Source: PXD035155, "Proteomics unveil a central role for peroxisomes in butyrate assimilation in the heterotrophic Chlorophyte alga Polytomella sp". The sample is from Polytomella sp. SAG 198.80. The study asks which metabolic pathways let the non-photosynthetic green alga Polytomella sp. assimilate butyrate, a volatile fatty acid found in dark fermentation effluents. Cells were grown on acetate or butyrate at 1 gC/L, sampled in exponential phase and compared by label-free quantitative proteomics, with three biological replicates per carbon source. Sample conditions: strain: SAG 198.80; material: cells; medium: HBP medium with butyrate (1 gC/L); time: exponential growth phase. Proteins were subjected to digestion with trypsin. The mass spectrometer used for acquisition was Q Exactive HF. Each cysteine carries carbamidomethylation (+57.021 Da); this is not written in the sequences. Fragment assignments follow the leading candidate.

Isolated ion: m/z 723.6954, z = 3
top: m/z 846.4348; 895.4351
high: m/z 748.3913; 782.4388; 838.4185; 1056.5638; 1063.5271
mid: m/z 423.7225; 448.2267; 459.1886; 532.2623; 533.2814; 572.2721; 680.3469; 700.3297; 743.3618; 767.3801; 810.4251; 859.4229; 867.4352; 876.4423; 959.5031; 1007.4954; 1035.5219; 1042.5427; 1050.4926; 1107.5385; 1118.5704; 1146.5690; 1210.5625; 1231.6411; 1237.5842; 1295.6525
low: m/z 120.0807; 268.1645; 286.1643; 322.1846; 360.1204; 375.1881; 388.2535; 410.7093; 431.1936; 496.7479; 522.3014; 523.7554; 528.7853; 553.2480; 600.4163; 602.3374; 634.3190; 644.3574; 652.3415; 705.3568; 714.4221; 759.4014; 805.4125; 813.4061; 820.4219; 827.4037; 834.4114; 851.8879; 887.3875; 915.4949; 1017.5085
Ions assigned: 388.2535 [y3 +LQK] | 846.4348 [y7] | 423.7225 [y7(2+)] | 533.2814 [b4] | 680.3469 [b5 +F] | 767.3801 [b6 +S] | 838.4185 [b7 +A] | 895.4351 [b8 +G] | 448.2267 [b8(2+)] | 496.7479 [b9(2+) +P] | 1063.5271 [b10 +A] | 532.2623 [b10(2+)] | 1210.5625 [b11 +M[+15.9949]] | 782.4388 [y7-64] | 120.0807 [b2-17(2+)] | 375.1881 [b6-18(2+)] | 410.7093 [b7-18(2+)] | 523.7554 [b10-17(2+)] | 1146.5690 [b11-64] | 810.4251 [a7] | 360.1204 [internal PM[+15.9949]D] | 459.1886 [internal PM[+15.9949]DV] | 572.2721 [internal PM[+15.9949]DVL] | 700.3297 [internal PM[+15.9949]DVLQ]
Candidate: RVYNFSAGPAM[+15.9949]LPM[+15.9949]DVLQK
Confidence: 99%
PTMs: oxidation on M11 and oxidation on M14 | Elemental formula: C96H153N25O28S2 | Theoretical neutral mass: 2168.0758 Da | Mass error: -5.3 ppm | Bond coverage: 10 of 18 | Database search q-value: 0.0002 | Protein: Phosphoserine aminotransferase (PPAR00522_LOCUS22059, A0A7S0VRF6) | Location: 37-55